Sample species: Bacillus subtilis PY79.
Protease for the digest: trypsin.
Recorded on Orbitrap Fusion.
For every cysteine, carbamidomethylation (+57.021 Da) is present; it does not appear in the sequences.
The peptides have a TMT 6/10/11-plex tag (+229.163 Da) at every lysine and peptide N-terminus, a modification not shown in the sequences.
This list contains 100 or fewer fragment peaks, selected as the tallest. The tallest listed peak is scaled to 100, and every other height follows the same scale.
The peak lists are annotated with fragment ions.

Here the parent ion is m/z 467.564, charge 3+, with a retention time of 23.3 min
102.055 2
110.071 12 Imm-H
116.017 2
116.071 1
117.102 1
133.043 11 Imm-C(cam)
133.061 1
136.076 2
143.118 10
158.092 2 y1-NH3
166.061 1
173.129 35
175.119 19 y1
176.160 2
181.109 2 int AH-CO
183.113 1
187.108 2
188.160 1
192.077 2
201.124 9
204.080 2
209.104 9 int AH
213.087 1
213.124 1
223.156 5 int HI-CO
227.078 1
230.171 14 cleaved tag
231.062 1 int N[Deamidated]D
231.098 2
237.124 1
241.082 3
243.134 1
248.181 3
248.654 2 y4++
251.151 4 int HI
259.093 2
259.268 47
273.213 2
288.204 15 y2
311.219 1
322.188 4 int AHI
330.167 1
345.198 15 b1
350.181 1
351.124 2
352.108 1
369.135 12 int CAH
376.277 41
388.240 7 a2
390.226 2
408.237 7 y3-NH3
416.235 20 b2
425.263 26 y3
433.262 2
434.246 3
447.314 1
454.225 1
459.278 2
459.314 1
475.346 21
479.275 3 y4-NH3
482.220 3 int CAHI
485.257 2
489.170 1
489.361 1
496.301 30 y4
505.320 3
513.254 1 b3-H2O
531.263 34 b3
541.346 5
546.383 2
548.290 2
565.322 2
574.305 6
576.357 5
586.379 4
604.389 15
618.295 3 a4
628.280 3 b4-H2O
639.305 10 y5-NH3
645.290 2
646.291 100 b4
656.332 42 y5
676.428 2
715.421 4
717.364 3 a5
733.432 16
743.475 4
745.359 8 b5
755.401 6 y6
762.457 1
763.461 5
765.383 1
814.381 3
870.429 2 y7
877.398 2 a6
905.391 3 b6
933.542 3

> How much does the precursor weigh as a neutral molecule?
Neutral mass: 1399.670 Da; formula: (m/z − 1.00728) × 3.

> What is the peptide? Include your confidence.
DAN[Deamidated]DVCAHIR [firm, 99%]

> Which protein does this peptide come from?
Triosephosphate isomerase (tpiA, P27876), residues 182 to 191.